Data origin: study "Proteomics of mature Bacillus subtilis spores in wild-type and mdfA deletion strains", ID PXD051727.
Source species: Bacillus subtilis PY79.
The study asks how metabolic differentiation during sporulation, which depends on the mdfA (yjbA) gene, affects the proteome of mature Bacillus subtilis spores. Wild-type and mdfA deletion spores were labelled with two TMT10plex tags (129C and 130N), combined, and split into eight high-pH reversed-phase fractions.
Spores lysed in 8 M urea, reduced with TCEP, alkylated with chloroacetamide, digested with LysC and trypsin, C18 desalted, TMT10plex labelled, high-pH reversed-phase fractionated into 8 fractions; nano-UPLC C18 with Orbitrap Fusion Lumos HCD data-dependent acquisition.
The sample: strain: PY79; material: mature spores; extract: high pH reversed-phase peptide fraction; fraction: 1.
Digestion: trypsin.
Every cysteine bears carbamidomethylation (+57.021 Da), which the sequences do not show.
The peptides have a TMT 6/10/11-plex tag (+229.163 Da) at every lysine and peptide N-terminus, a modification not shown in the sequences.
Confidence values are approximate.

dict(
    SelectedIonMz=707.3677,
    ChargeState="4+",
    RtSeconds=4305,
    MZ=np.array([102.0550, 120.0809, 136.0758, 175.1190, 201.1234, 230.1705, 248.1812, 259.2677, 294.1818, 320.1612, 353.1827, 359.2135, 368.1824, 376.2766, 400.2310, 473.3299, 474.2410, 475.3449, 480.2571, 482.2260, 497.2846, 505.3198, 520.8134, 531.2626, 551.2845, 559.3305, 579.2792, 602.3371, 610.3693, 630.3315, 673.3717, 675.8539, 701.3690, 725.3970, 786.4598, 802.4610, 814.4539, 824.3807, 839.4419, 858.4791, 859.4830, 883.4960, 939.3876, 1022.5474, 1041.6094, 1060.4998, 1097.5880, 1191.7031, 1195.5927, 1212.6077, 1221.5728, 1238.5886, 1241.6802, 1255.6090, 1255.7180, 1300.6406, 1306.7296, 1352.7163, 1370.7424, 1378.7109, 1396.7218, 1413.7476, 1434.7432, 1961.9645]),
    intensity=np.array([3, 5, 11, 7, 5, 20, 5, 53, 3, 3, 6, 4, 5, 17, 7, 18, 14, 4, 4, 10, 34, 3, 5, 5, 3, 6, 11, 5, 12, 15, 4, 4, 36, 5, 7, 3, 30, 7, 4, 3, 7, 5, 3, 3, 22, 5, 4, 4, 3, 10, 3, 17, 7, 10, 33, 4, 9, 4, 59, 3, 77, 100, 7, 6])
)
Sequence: EN(deam)GVALPPASPEPPTADLNDIPPGAR at M+1
Est. probability: 90%
PTMs: deamidation on N2 | Theoretical neutral mass: 2824.4446 Da | Explained intensity: 30% | Bond coverage: 12 of 25 | From protein: Uncharacterized protein YvdQ (yvdQ, O06998) | Protein positions: 71-96 | Species: Bacillus subtilis | Observed mass: 2825.442 Da (M+1 peak)
Peaks accounted for: 102.0550: imm. E, 175.1190: y1, 230.1705: intact tag, 353.1827: internal PPAS, 359.2135: b1, 400.2310: y4, 474.2410: b2, 480.2571: y5-NH3, 482.2260: internal PASPE, 497.2846: y5, 531.2626: b3, 579.2792: internal PPASPE, 602.3371: a4, 610.3693: y6, 630.3315: b4, 673.3717: a5, 701.3690: b5, 725.3970: y7, 786.4598: a6, 814.4539: b6, 839.4419: y8